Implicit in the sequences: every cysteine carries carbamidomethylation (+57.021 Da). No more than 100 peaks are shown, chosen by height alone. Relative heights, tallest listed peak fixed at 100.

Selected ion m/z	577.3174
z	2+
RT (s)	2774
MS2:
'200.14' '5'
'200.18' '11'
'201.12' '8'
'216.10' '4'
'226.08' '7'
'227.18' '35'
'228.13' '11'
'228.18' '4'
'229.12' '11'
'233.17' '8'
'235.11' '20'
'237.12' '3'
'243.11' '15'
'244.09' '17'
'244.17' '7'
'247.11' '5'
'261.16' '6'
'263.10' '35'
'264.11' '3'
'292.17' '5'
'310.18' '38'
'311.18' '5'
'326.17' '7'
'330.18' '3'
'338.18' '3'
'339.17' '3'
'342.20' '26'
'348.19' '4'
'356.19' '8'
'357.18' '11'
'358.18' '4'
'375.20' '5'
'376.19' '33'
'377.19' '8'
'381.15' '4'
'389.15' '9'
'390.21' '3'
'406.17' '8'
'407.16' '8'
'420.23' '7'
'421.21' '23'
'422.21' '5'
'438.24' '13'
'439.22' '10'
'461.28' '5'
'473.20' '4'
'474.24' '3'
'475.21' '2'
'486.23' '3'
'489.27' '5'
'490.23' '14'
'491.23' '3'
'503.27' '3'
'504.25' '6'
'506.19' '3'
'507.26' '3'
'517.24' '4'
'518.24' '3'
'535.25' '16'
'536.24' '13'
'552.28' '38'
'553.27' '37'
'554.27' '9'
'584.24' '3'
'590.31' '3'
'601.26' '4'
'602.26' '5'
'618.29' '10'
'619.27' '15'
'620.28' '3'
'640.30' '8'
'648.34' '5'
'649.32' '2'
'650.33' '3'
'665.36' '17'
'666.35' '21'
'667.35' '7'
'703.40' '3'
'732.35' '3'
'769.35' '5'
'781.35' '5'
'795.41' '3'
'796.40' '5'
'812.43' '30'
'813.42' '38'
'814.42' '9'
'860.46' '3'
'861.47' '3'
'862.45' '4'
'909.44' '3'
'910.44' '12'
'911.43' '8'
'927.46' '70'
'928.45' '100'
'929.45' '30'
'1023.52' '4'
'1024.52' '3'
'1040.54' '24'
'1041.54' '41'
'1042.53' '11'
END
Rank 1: ILDFINQYK
ID confidence: near certain, 99%
Could also be: none close
Modified residues: none
Formula: C55H84N12O15
Calculated mass: 1152.6179 Da
Precursor mass error: +2.0 ppm
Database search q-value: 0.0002
From protein: Arylphorin-like (LOC113516215, A0ABM3N0F0)
Position in protein: 435-443
Organism: Galleria mellonella
Peak identities:
927.46  y7+
310.18  y2+
552.28  y4+
227.18  b2+
376.19  internal-LDF
812.43  y6+
342.20  b3+
1040.54  y8+
421.21  y3-NH3+
665.36  y5+
535.25  y4-NH3+
490.23  internal-DFIN
438.24  y3+
910.44  y7-NH3+
356.19  internal-INQ
406.17  internal-NQY
377.19  internal-LDF iso1
420.23  y3-H2O+
422.21  y3-NH3+ iso1
375.20  internal-FIN
461.28  a4+
489.27  b4+
648.34  y5-NH3+
292.17  y2-H2O+
311.18  y2+ iso1
1023.52  y8-NH3+
228.18  b2+ iso1
909.44  y7-H2O+
1024.52  y8-NH3+ iso1
795.41  y6-NH3+
491.23  internal-DFIN iso1
503.27  internal-FINQ

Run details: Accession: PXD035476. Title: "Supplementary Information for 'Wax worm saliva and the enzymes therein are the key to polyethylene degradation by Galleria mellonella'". The sample analysed here came from Galleria mellonella. Protease for the digest: trypsin. Acquisition was done on Q Exactive HF.